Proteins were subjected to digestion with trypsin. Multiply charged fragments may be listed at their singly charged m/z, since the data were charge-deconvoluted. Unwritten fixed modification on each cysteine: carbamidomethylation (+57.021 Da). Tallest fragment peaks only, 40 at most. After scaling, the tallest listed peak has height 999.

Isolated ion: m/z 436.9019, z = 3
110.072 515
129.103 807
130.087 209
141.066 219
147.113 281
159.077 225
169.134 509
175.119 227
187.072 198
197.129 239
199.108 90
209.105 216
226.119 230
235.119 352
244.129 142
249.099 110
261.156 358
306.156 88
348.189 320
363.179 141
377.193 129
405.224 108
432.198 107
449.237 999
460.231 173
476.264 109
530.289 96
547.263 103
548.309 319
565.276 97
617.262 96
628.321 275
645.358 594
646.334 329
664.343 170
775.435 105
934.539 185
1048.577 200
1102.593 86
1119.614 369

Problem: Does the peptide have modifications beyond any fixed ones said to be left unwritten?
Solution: No, none.

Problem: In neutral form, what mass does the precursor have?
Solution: Take the m/z, subtract 1.00728, multiply what remains by 3, and you get 1307.684 Da.

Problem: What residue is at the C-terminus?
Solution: Lysine [K].

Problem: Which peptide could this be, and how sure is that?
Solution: VPHAATSPVTSNK
P(correct): 99%

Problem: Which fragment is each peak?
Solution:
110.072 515 immonium H
129.103 807 y1-H2O
130.087 209 y1-NH3
141.066 219 ?
147.113 281 y1
159.077 225 ?
169.134 509 a2
175.119 227 ?
187.072 198 ?
197.129 239 b2
199.108 90 ?
209.105 216 int(HA)
226.119 230 ?
235.119 352 int(PH)
244.129 142 y2-NH3
249.099 110 ?
261.156 358 y2
306.156 88 int(PHA)
348.189 320 y3
363.179 141 ?
377.193 129 int(PHAA)
405.224 108 b4
432.198 107 ?
449.237 999 y4
460.231 173 ?
476.264 109 b5
530.289 96 y5-H2O
547.263 103 ?
548.309 319 y5
565.276 97 int(PHAATS)
617.262 96 ?
628.321 275 ?
645.358 594 y6
646.334 329 b7-H2O
664.343 170 b7
775.435 105 ?
934.539 185 ?
1048.577 200 ?
1102.593 86 ?
1119.614 369 ?